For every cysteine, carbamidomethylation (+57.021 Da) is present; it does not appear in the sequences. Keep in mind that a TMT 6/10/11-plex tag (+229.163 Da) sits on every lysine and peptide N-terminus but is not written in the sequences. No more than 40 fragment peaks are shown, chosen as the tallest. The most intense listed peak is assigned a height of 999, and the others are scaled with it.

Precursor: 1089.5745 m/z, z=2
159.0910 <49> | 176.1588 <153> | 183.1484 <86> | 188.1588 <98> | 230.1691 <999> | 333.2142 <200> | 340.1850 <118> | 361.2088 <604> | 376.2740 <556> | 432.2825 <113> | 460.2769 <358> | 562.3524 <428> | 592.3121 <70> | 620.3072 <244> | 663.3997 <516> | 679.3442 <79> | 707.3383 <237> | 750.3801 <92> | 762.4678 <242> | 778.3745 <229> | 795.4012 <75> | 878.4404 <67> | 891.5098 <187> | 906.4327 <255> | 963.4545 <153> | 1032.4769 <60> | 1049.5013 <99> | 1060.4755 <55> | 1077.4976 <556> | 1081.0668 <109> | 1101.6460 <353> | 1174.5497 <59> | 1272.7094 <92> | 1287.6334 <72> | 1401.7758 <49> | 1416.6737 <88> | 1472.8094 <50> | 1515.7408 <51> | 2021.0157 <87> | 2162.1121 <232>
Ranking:
#1 MVCSAQGNPIEVTWK - 0.99
Chemical formula: C90[13C]8H158N22[15N]2O27S2
Share of listed intensity explained: 89%
Backbone bonds with an ion: 14 of 14
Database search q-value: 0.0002
Species: Nematostella vectensis
Precursor neutral mass: 2177.134 Da
Residues the ladder does not order: none
Identified fragments: 159.0910 (W immonium); 230.1691 (tag ion); 333.2142 (a1); 340.1850 (internal-PIE); 361.2088 (b1); 376.2740 (y1); 432.2825 (a2); 460.2769 (b2); 562.3524 (y2); 592.3121 (a3); 620.3072 (b3); 663.3997 (y3); 679.3442 (a4); 707.3383 (b4); 750.3801 (a5); 762.4678 (y4); 778.3745 (b5); 878.4404 (a6); 891.5098 (y5); 906.4327 (b6); 963.4545 (b7); 1049.5013 (a8); 1060.4755 (b8-NH3); 1077.4976 (b8); 1081.0668 (prec-NH3++); 1101.6460 (y7); 1174.5497 (b9); 1272.7094 (y9); 1287.6334 (b10); 1416.6737 (b11); 1515.7408 (b12)

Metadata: Taxonomy: Nematostella vectensis. Sample conditions: material: decellularized mesoglea (extracellular matrix). Digestion protease: trypsin. Run on Q Exactive.